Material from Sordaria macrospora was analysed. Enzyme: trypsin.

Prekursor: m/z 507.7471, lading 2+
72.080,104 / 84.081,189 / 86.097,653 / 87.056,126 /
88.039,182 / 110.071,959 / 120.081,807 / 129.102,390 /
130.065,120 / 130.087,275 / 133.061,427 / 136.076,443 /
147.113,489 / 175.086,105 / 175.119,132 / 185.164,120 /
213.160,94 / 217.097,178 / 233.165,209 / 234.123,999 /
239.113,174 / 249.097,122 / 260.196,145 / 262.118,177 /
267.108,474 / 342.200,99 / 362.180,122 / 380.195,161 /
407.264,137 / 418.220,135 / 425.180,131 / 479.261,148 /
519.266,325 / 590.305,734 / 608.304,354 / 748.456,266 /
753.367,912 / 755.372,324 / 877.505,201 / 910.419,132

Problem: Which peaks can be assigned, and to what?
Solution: 87.06 (a1), 120.08 (imm(F)), 136.08 (imm(Y)), 175.12 (y1), 234.12 (a2), 262.12 (b2), 418.22 (y3), 425.18 (b3), 519.27 (y4), 590.31 (y5), 753.37 (y6)

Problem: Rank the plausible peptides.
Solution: NFYATGWR (0.90)
Apparently also in the isolation window: HEIVEFLK (2+, m/z 507.79): 147.11 (y1), 260.20 (y2), 267.11 (b2), 380.20 (b3), 407.26 (y3), 479.26 (b4), 608.30 (b5), 748.46 (y6), 755.37 (b6), 877.51 (y7)